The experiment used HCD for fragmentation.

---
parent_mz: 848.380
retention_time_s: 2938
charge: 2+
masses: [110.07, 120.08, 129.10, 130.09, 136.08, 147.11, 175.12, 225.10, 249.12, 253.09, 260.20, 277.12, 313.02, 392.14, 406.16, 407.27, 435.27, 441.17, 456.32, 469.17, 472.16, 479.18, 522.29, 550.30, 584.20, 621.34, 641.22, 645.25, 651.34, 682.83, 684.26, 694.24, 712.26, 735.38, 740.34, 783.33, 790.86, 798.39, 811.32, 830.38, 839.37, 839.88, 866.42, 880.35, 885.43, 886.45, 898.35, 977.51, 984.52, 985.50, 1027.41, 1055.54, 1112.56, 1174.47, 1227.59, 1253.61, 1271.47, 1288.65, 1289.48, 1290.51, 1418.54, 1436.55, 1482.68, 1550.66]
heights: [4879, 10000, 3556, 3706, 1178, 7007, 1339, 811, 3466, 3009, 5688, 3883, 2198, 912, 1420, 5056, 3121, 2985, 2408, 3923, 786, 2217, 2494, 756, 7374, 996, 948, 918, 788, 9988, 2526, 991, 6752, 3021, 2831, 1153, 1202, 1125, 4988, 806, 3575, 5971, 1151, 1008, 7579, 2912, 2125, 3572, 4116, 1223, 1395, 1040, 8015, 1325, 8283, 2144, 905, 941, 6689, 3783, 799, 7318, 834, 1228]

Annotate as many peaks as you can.
  147.11 y1
  260.20 y2
  407.27 y3
  522.29 y4
  651.34 y5
  798.39 y6
  885.43 y7
  984.52 y8
  1055.54 y9
  1112.56 y10
  1227.59 y11
  682.83 y12^2
  740.34 y13^2
  790.86 y14^2
  469.17 b4
  584.20 b5
  641.22 b6
  712.26 b7
  811.32 b8
  406.16 b8^2
  898.35 b9
  1174.47 b11
  1289.48 b12
  645.25 b12^2
  1436.55 b13
  129.10 y1-18
  130.09 y1-17
  694.24 b7-18
  880.35 b9-18
  441.17 b9-17^2
  1027.41 b10-18
  1271.47 b12-18
  1418.54 b13-18
  684.26 a7
  783.33 a8
  839.37 prec-18^2
  839.88 prec-17^2
  225.10 internal-DH-28
  249.12 internal-FE-28
  253.09 internal-DH
  277.12 internal-FE
  392.14 internal-FED
  479.18 internal-SFED
  110.07 H immonium
  120.08 F immonium

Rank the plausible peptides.
DTDHN[Deamidated]GAVSFEDFIK
Posterior probability: 99%
Competing matches: nothing close